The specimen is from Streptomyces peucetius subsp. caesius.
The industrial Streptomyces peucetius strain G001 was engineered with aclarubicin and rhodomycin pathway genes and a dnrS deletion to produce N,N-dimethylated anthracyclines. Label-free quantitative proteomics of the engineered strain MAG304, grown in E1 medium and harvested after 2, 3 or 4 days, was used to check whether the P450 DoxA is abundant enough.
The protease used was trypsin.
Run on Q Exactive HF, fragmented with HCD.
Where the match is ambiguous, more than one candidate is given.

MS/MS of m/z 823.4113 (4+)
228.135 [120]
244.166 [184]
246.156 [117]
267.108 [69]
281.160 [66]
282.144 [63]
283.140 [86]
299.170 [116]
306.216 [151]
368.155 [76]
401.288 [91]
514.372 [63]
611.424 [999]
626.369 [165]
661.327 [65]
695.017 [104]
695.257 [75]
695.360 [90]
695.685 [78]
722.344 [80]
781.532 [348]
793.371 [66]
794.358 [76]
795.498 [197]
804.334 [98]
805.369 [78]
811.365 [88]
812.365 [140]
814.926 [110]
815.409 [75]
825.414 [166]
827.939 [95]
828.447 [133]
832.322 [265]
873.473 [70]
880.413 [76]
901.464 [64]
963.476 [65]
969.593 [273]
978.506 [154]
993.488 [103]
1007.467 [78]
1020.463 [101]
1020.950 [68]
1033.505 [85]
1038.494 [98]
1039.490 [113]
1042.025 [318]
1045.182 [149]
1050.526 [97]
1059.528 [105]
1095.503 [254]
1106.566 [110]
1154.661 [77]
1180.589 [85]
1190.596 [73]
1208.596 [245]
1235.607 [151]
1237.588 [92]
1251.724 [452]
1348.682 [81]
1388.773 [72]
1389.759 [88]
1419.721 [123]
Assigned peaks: 401.288 [y3 +ILR], 514.372 [y4 +L], 611.424 [y5 +P], 306.216 [y5²⁺], 781.532 [y7 +GI], 969.593 [y9 +GM], 1154.661 [y11 +GQ], 1251.724 [y12 +P], 626.369 [y12²⁺], 1388.773 [y13 +H], 827.939 [y15²⁺ +HE], 993.488 [y18²⁺ +SED], 1042.025 [y19²⁺ +P], 695.017 [y19³⁺], 880.413 [b9], 1038.494 [b11 +TG], 1095.503 [b12 +G], 1208.596 [b13 +L], 1020.463 [b20²⁺], 1039.490 [b31³⁺], 1033.505 [y19-NH3²⁺], 1190.596 [b13-H2O], 1180.589 [a13], 228.135 [int(GGL)], 267.108 [int(HE)], 283.140 [int(PGQ)], 368.155 [int(THE)], 828.447 [y15²⁺+i]
Candidate: SASGPITHETGGLPSEDHEHPGQGMGIPLILR [probable, 90%]
Backbone bonds with an ion: 15 of 31
Measured neutral mass: 3289.616 Da